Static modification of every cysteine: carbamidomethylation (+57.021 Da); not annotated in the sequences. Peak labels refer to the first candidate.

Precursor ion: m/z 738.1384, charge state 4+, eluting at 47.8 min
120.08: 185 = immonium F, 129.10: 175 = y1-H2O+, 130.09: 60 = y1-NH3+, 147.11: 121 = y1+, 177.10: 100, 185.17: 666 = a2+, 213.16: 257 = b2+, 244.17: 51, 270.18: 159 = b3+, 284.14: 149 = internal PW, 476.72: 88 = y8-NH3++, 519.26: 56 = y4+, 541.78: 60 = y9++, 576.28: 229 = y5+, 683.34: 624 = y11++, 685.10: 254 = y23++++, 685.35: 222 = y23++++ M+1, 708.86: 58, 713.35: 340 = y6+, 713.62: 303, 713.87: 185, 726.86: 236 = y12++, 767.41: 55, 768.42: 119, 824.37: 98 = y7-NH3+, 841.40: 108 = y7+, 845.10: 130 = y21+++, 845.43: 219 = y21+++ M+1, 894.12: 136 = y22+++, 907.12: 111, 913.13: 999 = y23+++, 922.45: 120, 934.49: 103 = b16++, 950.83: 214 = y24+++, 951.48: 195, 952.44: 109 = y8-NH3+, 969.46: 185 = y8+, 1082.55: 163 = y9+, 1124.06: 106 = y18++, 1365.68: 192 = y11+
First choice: VLGFGTKYLKENFSPWIQQHGGWEK 99%
Monoisotopic mass: 2948.4973 Da; Matched intensity: 84%; Source protein: Apoptosis facilitator Bcl-2-like protein 14 (BCL2L14, Q9BZR8); Protein positions: 293-317; Residues the ladder does not order: G5-K7, Y8-F13, P15-W16, G22-E24

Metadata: The sample material stems from Homo sapiens. Protein digestion was performed with trypsin. MS/MS fragmentation: HCD.